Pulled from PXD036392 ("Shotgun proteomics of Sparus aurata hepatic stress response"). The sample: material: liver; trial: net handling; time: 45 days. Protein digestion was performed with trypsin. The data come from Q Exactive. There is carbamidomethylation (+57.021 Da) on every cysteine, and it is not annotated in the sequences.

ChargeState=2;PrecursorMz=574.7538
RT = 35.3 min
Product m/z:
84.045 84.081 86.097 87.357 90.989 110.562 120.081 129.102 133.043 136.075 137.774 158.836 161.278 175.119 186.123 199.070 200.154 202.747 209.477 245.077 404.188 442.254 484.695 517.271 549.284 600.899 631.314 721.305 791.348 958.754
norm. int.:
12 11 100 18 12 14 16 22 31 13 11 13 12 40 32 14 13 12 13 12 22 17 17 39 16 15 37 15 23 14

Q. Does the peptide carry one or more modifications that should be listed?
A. None to report.

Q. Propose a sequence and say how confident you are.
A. {"EDLCNLNDR": "99%"}

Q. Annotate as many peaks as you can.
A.
mz,ion
86.097,L/I immonium
175.119,y1
517.271,y4
631.314,y5
133.043,C(cam) immonium
791.348,y6
404.188,y3
84.045,E-18 immonium
245.077,b2

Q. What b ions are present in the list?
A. b2.

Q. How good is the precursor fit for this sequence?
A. The computed m/z is 574.7537; the error is therefore +0.2 ppm.

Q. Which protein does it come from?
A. Lamin A (LMNA, A0A671W445), residues 26 to 34.